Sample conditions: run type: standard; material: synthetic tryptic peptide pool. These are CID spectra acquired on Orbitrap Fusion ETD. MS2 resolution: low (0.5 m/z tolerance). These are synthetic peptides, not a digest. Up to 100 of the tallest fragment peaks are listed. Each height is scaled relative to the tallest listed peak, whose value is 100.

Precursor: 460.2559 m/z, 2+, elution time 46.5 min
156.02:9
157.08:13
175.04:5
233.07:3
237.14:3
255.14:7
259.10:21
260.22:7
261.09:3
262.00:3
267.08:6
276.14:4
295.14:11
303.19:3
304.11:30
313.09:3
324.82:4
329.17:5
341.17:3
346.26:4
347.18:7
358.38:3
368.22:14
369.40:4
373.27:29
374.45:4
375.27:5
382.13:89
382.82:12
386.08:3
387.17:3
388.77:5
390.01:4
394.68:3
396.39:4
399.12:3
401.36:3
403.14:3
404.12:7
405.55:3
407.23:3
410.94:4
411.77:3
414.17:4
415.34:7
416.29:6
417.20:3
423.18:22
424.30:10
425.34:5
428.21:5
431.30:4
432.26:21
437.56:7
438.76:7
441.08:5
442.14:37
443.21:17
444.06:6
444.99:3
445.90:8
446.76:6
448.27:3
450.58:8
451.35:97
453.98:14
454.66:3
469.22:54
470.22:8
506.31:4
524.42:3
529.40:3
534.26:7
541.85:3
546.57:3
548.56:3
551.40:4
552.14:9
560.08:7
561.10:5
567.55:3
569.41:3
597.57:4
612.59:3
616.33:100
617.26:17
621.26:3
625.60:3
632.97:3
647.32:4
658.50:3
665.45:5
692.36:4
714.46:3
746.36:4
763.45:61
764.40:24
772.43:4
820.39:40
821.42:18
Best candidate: VGFFTLVH 0.99
PTMs: none
Molecular formula: C46H66N10O10
Calculated mass: 918.4963 Da
Error: +1.0 ppm
Bond coverage: 7 of 7
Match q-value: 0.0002
Fragment annotation: 156.02 y1, 157.08 b2, 237.14 y2-H2O, 255.14 y2, 276.14 a3, 304.11 b3, 368.22 y3, 369.40 y3 M+1, 373.27 y6-H2O²⁺, 382.13 y6²⁺, 423.18 a4, 451.35 parent-H2O²⁺, 469.22 y4, 470.22 y4 M+1, 534.26 b5-H2O, 552.14 b5, 616.33 y5, 617.26 y5 M+1, 647.32 b6-H2O, 746.36 b7-H2O, 763.45 y6, 820.39 y7, 821.42 y7 M+1